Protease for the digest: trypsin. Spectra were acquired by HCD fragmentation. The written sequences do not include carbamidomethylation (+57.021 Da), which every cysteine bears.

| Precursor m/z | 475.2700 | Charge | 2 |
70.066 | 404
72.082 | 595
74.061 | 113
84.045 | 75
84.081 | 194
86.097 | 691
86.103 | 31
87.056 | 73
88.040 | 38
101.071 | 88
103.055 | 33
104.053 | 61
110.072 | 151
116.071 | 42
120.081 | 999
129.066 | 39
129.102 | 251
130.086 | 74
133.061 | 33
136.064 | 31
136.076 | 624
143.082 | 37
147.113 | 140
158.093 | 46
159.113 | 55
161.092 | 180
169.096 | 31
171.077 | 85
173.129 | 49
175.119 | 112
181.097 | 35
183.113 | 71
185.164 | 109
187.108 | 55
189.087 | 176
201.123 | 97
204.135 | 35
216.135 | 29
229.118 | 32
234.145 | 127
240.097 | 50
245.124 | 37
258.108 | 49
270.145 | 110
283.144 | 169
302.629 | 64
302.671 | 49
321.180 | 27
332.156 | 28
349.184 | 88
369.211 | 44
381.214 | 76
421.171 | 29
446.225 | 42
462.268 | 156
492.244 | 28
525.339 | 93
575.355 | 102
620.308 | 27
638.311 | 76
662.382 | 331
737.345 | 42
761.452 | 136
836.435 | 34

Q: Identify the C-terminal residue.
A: R, that is, arginine.

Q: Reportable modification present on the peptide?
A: Nope.

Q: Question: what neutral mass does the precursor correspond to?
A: Evaluating 2 × (m/z − 1.00728) gives 948.525 Da.

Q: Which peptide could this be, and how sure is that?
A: TSVSLLSSR, probability 0.99

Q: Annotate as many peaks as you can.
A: 72.082: imm. V; 74.061: a1; 86.097: imm. L/I; 158.093: y1-NH3; 161.092: a2; 171.077: b2-H2O; 175.119: y1; 189.087: b2; 245.124: y2-NH3; 270.145: b3-H2O; 332.156: y3-NH3; 349.184: y3; 462.268: y4; 575.355: y5; 662.382: y6; 761.452: y7

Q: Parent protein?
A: Expressed conserved protein (EmuJ_000573000, A0A068Y567), residues 3051 to 3059.

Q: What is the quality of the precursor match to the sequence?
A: Expected m/z 475.2693; deviation +1.5 ppm.

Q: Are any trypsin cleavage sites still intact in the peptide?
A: It has none.